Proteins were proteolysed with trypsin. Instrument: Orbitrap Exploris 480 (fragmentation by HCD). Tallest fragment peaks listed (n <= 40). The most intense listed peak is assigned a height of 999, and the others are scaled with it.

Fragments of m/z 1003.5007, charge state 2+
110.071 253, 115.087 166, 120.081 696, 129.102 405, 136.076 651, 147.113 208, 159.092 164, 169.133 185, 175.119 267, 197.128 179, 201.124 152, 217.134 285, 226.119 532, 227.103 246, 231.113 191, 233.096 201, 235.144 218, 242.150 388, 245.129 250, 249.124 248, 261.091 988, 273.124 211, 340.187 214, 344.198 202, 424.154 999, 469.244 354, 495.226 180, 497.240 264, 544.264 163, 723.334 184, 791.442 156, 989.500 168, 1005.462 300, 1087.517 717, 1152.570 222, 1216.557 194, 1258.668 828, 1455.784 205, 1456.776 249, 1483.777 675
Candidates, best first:
* MEYVPQPDTVASLEWIK (confidence 0.80)
* another sequence or form (confidence 0.20)
Neutral mass: 2004.987 Da
Peak annotations: 129.102 is y1-H2O; 136.076 is immonium Y; 147.113 is y1; 159.092 is immonium W; 233.096 is a2; 261.091 is b2; 424.154 is b3; 1258.668 is y11; 1483.777 is y13